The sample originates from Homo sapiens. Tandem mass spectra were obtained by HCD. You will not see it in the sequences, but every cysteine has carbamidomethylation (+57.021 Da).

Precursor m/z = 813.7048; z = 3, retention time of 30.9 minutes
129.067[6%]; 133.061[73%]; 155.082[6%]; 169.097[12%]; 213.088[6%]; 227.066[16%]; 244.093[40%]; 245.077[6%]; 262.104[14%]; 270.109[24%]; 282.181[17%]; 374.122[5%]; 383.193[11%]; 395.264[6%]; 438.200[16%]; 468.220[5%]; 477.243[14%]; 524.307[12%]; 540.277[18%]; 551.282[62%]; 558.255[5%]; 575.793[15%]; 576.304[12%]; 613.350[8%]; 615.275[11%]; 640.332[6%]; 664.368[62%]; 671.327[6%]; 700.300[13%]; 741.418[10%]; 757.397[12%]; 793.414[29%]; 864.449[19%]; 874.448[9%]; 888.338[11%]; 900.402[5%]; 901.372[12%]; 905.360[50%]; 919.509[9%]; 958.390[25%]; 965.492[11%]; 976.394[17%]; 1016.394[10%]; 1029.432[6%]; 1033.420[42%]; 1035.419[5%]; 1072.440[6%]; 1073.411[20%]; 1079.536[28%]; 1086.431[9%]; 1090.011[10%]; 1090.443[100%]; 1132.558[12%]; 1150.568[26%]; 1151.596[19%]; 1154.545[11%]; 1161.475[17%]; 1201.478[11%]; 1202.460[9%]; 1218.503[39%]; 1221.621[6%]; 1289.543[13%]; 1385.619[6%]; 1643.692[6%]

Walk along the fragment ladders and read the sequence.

In neutral form, the 3+ precursor at m/z 813.7048 has a mass of 2438.093 Da.

y ladder (C-terminus first), start = water + proton (19.018):
y1 133.061: +114.043 = N
y2 262.104: +129.043 = E
y ion 905.360: +643.256 = a gap that this step does not resolve
y ion 976.394: +71.034 = A
y ion 1033.420: +57.026 = G
y ion 1090.443: +57.023 = G
y ion 1161.475: +71.032 = A
y ion 1218.503: +57.028 = G
y ion 1289.543: +71.040 = A
End of the y ladder to MH+: 1149.56 = a gap that this step does not resolve

b series, reading in from the N-terminus, initial value a proton (1.007):
b2 155.082: +154.075 = maybe G + P; order not shown
b3 270.109: +115.027 = D
b5 438.200: +168.091 = maybe A + P; order not shown
b6 551.282: +113.082 = L/I
b7 664.368: +113.086 = L/I
b8 793.414: +129.046 = E
b9 864.449: +71.035 = A
b10 965.492: +101.043 = T
b ion 1079.536: +114.044 = maybe N, or G + G
b ion 1150.568: +71.032 = A
b ion 1221.621: +71.053 = A

These steps get as far as <154.075>D<168.091>LLEAT<114.044>AAGAGGA<643.256>EN, leaving the gaps open. Read L as L or I.

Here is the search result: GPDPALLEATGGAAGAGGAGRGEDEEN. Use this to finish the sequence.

154.075: GP, 154.074 by calculation
168.091: PA, 168.090 by calculation
114.044: GG, 114.043 by calculation
643.256: GRGEDE, 643.256 by calculation
Total: 2438.095 Da calculated, 2438.093 Da from the precursor.

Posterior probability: 0.99
Peak identities: y11 1090.443, y1 133.061, b7 664.368, b6 551.282, y8 905.360, y10 1033.420, y2-H2O 244.093, y13 1218.503, b8 793.414, b12 1079.536, b13 1150.568, y9-H2O 958.390, b3 270.109, y11-NH3 1073.411, b9 864.449, y12 1161.475, y9 976.394, internal-PAL 282.181, b5 438.200, y2 262.104, y16-H2O 2+ 700.300, y14 1289.543, internal-PALLE 524.307, internal-PA 169.097, b13-H2O 1132.558, y13-NH3 1201.478, y8-NH3 888.338, b10 965.492, y10-NH3 1016.394, b21 2+ 874.448, internal-PALL 395.264, y11-H2O 1072.440, b2 155.082, b14 1221.621, internal-GA 129.067, internal-PD 213.088, y2-NH3 245.077, y3-NH3 374.122